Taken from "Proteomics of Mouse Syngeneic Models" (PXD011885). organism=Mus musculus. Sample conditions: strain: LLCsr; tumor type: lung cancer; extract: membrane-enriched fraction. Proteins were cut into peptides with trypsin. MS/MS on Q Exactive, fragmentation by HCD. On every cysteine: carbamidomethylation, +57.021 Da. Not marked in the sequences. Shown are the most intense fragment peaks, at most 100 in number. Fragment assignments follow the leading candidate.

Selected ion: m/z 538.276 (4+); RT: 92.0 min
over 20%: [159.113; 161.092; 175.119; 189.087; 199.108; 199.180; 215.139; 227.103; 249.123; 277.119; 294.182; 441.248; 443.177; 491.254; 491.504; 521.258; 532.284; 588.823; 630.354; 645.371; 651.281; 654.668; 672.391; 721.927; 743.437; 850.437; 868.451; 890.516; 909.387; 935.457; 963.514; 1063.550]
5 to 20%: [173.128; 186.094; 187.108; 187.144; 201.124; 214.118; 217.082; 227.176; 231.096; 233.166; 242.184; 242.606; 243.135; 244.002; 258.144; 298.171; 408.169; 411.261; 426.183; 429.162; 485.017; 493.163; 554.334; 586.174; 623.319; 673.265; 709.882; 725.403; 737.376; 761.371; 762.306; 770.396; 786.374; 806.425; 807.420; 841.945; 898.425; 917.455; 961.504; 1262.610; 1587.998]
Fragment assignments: y2 +FK 294.182 | y3 +F 441.248 | y4 +L 554.334 | y6 +HD 806.425 | y7 +E 935.457 | y8 +K 1063.550 | y8++ 532.284 | y9++ +I 588.823 | y10++ +L 645.371 | y11++ +E 709.882 | y14++ +SET 868.451 | y16+++ +PE 654.668 | y16++++ 491.254 | b2 +TS 189.087 | y7-H2O 917.455 | a2 161.092 | a3 258.144 | internal-PESE 443.177 | internal-PESETE 673.265 | y16++++ iso1 491.504
Best match: TSPESETELIKEHDLFFK
Assignment confidence: 0.99
Mods: none; Monoisotopic mass: 2149.0579 Da; Cleavages seen: 11 of 17; Source protein: Phospholipid-transporting ATPase IF (Atp11b, Q6DFW5); Residues: 472-489; Measured neutral mass: 2149.075 Da; Order taken from the database: T1-S2, P3-E4, S5-T7, H13-D14, F17-K18